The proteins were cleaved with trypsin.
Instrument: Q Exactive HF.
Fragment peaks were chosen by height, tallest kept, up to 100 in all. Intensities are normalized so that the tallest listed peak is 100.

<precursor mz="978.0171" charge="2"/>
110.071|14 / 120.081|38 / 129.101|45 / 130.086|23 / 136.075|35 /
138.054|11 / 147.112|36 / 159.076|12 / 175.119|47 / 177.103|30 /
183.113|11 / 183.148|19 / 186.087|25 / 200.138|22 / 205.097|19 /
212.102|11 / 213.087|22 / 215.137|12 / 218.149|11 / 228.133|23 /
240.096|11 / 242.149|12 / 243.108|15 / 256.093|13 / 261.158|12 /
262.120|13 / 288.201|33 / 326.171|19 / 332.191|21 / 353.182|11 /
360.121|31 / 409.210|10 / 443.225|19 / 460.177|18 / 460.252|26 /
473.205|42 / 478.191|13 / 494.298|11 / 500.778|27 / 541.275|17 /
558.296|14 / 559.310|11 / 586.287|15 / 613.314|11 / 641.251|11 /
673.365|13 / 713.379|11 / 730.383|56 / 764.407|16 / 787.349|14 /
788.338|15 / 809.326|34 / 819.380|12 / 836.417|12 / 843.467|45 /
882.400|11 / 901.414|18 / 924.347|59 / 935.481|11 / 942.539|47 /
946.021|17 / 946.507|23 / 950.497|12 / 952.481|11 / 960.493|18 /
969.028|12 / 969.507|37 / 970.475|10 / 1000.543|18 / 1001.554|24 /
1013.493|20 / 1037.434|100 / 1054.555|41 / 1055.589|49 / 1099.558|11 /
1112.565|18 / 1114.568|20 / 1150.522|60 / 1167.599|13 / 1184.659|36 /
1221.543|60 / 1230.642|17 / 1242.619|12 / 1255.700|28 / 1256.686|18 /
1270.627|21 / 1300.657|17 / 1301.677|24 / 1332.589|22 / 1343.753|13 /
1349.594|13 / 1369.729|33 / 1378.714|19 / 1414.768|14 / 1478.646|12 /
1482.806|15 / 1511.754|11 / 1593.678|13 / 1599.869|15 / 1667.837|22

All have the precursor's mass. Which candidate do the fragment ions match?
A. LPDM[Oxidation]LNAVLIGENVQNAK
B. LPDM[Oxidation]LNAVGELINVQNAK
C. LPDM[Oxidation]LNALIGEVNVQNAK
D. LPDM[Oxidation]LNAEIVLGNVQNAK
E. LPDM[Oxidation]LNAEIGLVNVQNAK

D - LPDM[Oxidation]LNAEIVLGNVQNAK. Matched b and y ions per candidate: 13 for A, 13 for B, 14 for C, 18 for D and 15 for E.

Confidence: 0.99
Fragment ions:
- 129.101: y1-H2O
- 130.086: y1-NH3
- 147.112: y1
- 183.148: a2
- 200.138: y2-H2O
- 218.149: y2
- 326.171: b3
- 332.191: y3
- 360.121: internal PDM[Oxidation]
- 409.210: b4-CH4SO
- 443.225: y4-NH3
- 460.252: y4
- 473.205: b4
- 558.296: a5
- 559.310: y5
- 586.287: b5
- 673.365: y6
- 730.383: y7
- 836.417: b8-CH4SO
- 843.467: y8
- 882.400: b8-H2O
- 942.539: y9
- 946.021: parent-CH4SO^2
- 969.507: parent-NH3^2
- 1013.493: b9
- 1112.565: b10
- 1184.659: y11
- 1255.700: y12
- 1369.729: y13
- 1378.714: b13-H2O
- 1482.806: y14